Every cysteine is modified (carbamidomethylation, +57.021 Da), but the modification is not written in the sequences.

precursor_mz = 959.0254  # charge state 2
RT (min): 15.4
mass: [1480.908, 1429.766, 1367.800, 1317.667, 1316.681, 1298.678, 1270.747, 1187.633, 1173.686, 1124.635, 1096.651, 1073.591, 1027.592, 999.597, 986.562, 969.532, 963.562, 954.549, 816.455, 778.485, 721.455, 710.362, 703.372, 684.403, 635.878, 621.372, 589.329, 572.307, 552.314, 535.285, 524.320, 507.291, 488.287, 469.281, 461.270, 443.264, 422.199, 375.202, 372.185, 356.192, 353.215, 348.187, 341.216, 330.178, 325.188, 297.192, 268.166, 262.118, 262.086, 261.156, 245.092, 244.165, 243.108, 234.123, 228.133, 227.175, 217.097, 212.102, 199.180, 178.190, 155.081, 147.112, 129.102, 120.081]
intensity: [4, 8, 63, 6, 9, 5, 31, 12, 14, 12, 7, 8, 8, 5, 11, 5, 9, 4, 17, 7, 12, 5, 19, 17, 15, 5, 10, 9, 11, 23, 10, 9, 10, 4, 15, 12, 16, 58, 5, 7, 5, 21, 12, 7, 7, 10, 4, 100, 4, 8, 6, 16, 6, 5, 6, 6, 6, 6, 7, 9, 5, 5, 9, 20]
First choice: FNLLLENSGILNQISNK
Assignment confidence: 99%
Elemental formula: C85H141N23O27; Precursor error: -0.2 ppm; Observed mass: 1916.036 Da; Order not shown by the fragments: F1-N2, G9-I10
Fragment annotation:
120.081,imm. F
129.102,y1-H2O
147.112,y1
199.180,LL-CO internal
227.175,LL internal
228.133,NL internal
234.123,a2
243.108,NQ internal
245.092,b2-NH3
261.156,y2
262.118,b2
330.178,y3-H2O
341.216,NLL internal
348.187,y3
356.192,LNQ internal
372.185,NSGI internal
375.202,b3
443.264,y4-H2O
461.270,y4
488.287,b4
572.307,y5-NH3
589.329,y5
703.372,y6
816.455,y7
969.532,y9-NH3
986.562,y9
1073.591,y10
1187.633,y11
1298.678,y12-H2O
1316.681,y12
1429.766,y13

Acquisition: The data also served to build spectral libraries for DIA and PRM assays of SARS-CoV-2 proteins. Digestion protease: trypsin. Measured on Orbitrap Fusion Lumos.